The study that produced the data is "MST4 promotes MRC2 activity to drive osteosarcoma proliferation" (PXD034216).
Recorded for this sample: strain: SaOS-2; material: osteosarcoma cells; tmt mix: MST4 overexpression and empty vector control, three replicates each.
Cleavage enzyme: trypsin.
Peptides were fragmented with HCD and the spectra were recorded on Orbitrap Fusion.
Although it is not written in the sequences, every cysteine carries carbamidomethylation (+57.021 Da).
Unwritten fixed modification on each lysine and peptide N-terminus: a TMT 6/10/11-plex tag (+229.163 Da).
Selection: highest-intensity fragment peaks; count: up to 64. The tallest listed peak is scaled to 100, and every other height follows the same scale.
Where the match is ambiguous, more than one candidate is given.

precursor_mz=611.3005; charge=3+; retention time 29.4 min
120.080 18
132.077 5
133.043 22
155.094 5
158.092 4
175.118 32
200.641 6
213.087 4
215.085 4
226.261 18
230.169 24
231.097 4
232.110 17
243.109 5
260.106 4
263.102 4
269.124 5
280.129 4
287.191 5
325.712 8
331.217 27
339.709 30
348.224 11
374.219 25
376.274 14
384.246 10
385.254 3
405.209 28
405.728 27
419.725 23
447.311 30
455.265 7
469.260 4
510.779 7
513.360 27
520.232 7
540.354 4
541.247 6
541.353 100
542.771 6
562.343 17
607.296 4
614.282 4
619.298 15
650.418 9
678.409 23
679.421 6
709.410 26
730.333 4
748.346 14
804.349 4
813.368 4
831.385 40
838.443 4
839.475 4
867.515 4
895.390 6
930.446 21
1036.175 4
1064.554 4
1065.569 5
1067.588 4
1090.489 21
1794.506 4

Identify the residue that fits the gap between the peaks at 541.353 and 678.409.
The separation is 137.056, consistent with histidine (H) at residue mass 137.059.

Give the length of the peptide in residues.
Number of residues: 13.

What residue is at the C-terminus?
Arginine [R].

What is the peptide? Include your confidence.
TPLHCVM(ox)EVDTER (high, 99%)

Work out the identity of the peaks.
175.118: y1, 405.209: y3, 520.232: y4, 619.298: y5, 748.346: y6, 895.390: y7, 331.217: b1, 541.353: b3, 678.409: b4, 339.709: b4^2, 838.443: b5, 419.725: b5^2, 469.260: b6^2, 542.771: b7^2, 607.296: b8^2, 158.092: y1-NH3, 730.333: y6-H2O, 831.385: y7-CH4SO, 930.446: y8-CH4SO, 513.360: a3, 650.418: a4, 213.087: internal-TE-H2O, 231.097: internal-TE, 232.110: internal-CV-CO, 260.106: internal-CV, 133.043: Imm-C(cam), 230.169: whole tag

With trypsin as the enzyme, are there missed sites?
Count: 0.

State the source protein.
ATP-binding cassette sub-family F member 2 (ABCF2, Q9UG63), residues 157 to 169.